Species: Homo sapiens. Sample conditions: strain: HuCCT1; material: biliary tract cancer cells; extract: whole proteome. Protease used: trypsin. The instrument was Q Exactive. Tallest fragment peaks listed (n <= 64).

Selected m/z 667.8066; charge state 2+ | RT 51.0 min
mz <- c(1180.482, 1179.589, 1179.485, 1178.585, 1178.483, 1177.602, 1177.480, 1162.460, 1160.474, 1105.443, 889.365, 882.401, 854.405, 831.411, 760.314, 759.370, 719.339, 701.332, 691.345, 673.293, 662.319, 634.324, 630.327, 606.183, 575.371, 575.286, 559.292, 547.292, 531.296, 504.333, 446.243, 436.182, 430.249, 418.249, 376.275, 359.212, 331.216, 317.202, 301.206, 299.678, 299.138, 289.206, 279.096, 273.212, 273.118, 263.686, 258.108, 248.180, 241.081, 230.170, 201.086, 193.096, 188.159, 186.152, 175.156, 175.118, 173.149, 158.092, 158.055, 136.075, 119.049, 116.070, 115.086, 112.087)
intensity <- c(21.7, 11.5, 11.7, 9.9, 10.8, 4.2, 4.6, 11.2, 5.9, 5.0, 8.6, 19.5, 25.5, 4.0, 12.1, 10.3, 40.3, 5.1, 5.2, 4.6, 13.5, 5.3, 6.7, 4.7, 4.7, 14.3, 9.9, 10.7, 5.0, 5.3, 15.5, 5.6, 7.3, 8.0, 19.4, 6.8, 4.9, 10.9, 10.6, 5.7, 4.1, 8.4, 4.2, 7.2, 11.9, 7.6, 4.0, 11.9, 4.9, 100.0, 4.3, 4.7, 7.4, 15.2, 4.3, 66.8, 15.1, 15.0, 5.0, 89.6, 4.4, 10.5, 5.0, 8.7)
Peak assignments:
112.09 imm. R-NH3
136.08 imm. Y
158.09 y1-NH3
175.12 y1
230.17 whole tag
273.12 y2-NH3
279.10 YD internal
289.21 a1
317.20 b1
418.25 a2
436.18 y3-NH3
446.24 b2
547.29 a3
575.29 b3
634.32 a4
662.32 b4
673.29 y5
691.35 a5
701.33 b5-H2O
719.34 b5
854.41 a6
882.40 b6
889.37 y7
Likeliest peptide: (tmt)-SQ(deam)ESGYYDR [99%]
Calculated monoisotopic mass: 1333.5989 Da
Precursor error: -0.2 ppm
Cleavages seen: 7 of 8
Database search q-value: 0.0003
Observed mass: 1333.599 Da
Order not fixed by the main ion series: Y7-D8